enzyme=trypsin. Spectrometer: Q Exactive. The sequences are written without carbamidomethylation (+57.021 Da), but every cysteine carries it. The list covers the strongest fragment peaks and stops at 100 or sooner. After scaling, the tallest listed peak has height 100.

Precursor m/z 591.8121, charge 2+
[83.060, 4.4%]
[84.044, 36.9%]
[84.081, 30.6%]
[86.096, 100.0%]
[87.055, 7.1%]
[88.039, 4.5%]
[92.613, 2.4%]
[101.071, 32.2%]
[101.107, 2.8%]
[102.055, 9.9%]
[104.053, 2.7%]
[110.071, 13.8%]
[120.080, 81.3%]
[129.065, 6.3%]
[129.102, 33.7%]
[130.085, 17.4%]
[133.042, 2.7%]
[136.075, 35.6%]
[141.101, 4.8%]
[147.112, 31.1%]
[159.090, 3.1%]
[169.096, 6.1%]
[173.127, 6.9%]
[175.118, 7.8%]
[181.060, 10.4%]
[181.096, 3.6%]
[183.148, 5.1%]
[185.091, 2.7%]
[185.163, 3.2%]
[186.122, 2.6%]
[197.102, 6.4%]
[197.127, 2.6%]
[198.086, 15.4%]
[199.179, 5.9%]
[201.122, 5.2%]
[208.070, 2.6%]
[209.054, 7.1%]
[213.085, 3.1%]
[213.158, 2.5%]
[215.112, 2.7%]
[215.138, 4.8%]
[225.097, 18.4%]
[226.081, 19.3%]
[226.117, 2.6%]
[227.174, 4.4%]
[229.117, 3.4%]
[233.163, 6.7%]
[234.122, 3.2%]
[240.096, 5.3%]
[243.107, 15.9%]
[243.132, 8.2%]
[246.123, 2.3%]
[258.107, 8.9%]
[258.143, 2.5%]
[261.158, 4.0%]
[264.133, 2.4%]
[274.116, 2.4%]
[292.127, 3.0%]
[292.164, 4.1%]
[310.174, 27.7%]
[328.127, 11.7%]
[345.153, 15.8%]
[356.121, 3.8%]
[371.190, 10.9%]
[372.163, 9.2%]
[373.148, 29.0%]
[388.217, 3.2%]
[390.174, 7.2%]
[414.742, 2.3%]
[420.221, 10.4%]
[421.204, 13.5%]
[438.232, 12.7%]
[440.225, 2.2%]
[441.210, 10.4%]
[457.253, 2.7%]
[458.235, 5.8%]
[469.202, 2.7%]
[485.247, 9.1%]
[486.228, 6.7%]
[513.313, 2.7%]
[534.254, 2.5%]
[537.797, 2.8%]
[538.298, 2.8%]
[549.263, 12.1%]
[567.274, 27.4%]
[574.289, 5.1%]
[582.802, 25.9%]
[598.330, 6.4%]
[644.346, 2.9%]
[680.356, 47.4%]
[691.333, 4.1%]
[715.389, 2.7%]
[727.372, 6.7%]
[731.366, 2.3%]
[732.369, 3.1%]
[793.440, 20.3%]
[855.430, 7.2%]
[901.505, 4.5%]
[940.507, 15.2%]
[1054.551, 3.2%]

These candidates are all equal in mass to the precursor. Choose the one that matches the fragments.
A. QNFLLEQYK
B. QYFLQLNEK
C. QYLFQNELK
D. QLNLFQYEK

The peptide is QNFLLEQYK (A). How many b and y ions match? 10 for A, 4 for B, 3 for C and 3 for D.

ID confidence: almost certain, 99%
Interpreted peaks:
y1 147.11
y2 310.17
y3 438.23
y4 567.27
y5 680.36
y6 793.44
y7 940.51
y8 1054.55
b2 243.11
b3 390.17
y1-H2O 129.10
y1-NH3 130.09
y2-H2O 292.16
y3-H2O 420.22
y3-NH3 421.20
y4-H2O 549.26
y6-H2O^2 388.22
b2-H2O 225.10
b2-NH3 226.08
b3-H2O 372.16
b3-NH3 373.15
b4-H2O 485.25
b4-NH3 486.23
b5-H2O 598.33
b6-H2O 727.37
b7-H2O 855.43
a1 101.07
a2 215.11
precursor-H2O^2 582.80
int(LL-CO) 199.18
int(LE-CO) 215.14
int(LL) 227.17
int(FL-CO) 233.16
int(EQ-H2O) 240.10
int(LE) 243.13
int(EQ) 258.11
int(FL) 261.16
int(QY-CO) 264.13
int(QY) 292.13
int(LEQ) 371.19
int(LEQY) 534.25
immonium E-H2O 84.04
immonium K-NH3 84.08
immonium L/I 86.10
immonium N 87.06
immonium K 101.11
immonium E 102.06
immonium F 120.08
immonium Y 136.08